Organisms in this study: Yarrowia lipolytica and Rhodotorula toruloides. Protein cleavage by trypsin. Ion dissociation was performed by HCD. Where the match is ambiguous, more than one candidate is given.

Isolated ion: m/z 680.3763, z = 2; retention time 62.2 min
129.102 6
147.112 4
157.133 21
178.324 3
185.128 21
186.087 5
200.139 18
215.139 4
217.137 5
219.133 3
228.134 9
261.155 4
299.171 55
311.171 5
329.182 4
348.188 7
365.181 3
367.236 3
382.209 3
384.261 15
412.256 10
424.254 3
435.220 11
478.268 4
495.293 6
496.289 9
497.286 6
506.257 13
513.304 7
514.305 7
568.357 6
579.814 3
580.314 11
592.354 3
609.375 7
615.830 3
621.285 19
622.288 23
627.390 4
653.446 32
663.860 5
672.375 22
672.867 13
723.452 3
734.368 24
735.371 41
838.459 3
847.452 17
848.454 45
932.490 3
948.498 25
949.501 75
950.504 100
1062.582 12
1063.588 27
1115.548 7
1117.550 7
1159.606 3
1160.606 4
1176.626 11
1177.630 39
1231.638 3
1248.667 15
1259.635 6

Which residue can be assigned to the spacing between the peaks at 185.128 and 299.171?
Difference 114.043, in line with asparagine (N) (residue mass 114.043).

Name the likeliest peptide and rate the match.
1) LANLTLLDASSNK: 99%

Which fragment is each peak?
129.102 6 y1-H2O
147.112 4 y1
157.133 21 a2
178.324 3 unassigned
185.128 21 b2
186.087 5 unassigned
200.139 18 unassigned
215.139 4 unassigned
217.137 5 unassigned
219.133 3 unassigned
228.134 9 unassigned
261.155 4 y2
299.171 55 b3
311.171 5 internal NLT-H2O
329.182 4 internal NLT
348.188 7 y3
365.181 3 unassigned
367.236 3 unassigned
382.209 3 unassigned
384.261 15 a4
412.256 10 b4
424.254 3 unassigned
435.220 11 y4
478.268 4 unassigned
495.293 6 b5-H2O
496.289 9 unassigned
497.286 6 unassigned
506.257 13 y5
513.304 7 b5
514.305 7 unassigned
568.357 6 unassigned
579.814 3 unassigned
580.314 11 unassigned
592.354 3 unassigned
609.375 7 unassigned
615.830 3 unassigned
621.285 19 y6
622.288 23 unassigned
627.390 4 unassigned
653.446 32 unassigned
663.860 5 unassigned
672.375 22 unassigned
672.867 13 unassigned
723.452 3 unassigned
734.368 24 y7
735.371 41 unassigned
838.459 3 unassigned
847.452 17 y8
848.454 45 unassigned
932.490 3 unassigned
948.498 25 y9
949.501 75 unassigned
950.504 100 unassigned
1062.582 12 unassigned
1063.588 27 unassigned
1115.548 7 unassigned
1117.550 7 unassigned
1159.606 3 unassigned
1160.606 4 unassigned
1176.626 11 unassigned
1177.630 39 unassigned
1231.638 3 unassigned
1248.667 15 unassigned
1259.635 6 unassigned